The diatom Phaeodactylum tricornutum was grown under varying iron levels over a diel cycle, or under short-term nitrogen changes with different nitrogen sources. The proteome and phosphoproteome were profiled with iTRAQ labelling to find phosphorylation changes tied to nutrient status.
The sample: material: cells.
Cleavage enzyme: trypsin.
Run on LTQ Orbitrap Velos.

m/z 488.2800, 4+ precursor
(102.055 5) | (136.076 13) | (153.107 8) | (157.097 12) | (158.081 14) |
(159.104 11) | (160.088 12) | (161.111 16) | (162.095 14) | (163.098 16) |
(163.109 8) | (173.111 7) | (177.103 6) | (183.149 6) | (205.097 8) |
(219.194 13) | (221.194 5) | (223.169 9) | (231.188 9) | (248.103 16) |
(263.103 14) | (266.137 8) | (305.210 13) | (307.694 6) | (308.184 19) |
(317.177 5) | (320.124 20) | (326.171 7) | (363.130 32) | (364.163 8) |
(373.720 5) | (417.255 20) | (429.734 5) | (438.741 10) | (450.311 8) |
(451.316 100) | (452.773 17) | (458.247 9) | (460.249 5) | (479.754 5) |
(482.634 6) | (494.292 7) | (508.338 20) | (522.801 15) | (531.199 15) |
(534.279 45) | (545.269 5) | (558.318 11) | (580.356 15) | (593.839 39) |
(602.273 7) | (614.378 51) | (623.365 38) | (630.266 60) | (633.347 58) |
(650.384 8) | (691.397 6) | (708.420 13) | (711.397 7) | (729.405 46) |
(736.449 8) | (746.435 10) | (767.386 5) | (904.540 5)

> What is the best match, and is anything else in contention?
(+304.21)-GGDVIAAGTPVQEK(+304.21), 99%

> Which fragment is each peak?
immonium E	102.055
tag ion	305.210
y1	451.316
y5^2+	452.773
y6-H2O^2+	494.292
y7-H2O^2+	522.801
b3	534.279
y8-H2O^2+	558.318
y2	580.356
y9-H2O^2+	593.839
b4	633.347
y10-H2O^2+	650.384
y3-NH3	691.397
y3	708.420
b5	746.435
y5	904.540

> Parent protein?
Uncharacterized protein (PTTT1_LOCUS50149, A0A8J9XCI6), residues 69 to 82.

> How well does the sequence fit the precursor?
Expected m/z 488.2834; deviation -6.9 ppm.